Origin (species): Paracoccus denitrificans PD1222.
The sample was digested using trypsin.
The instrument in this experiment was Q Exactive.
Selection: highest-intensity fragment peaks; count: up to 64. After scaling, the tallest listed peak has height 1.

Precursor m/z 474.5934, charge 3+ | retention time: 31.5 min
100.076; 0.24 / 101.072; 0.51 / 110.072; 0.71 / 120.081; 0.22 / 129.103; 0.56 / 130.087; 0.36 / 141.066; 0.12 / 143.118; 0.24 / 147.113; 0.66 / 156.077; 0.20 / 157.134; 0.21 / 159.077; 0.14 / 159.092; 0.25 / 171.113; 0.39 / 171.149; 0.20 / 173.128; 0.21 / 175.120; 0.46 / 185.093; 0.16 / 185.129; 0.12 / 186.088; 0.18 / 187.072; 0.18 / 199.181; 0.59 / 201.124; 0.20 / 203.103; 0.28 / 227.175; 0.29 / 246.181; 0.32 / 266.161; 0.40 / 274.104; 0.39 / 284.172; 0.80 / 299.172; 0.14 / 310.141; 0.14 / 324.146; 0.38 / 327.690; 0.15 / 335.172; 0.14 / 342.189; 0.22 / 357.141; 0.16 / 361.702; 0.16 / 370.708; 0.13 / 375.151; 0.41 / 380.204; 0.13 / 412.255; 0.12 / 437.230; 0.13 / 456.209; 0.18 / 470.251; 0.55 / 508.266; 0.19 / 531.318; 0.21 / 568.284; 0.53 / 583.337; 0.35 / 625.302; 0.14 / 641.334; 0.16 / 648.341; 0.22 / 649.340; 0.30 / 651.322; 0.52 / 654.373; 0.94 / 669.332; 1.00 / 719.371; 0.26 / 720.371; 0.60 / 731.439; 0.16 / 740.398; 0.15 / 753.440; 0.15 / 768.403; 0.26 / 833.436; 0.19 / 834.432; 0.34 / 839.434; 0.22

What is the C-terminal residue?
It is lysine (K).

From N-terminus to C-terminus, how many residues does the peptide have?
Residue count: 12.

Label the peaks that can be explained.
[(669.33, "b6"), (654.37, "y5"), (284.17, "y2"), (110.07, "Imm-H"), (147.11, "y1"), (129.10, "y1-H2O"), (470.25, "y3"), (568.28, "b5"), (651.32, "b6-H2O"), (266.16, "y2-H2O"), (171.11, "int. VA"), (324.15, "int. WH"), (130.09, "y1-NH3"), (583.34, "y4"), (768.40, "b7"), (159.09, "Imm-W"), (143.12, "int. VA-CO"), (342.19, "b3"), (839.43, "b8"), (157.13, "int. AL-CO"), (173.13, "int. TV-CO"), (201.12, "int. TV"), (508.27, "int. ALWH"), (186.09, "b2"), (641.33, "a6"), (753.44, "y6"), (327.69, "y5^2"), (335.17, "b6^2"), (437.23, "int. LWH"), (185.13, "int. AL")]

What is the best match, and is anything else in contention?
ANRPETVALWHK [confident]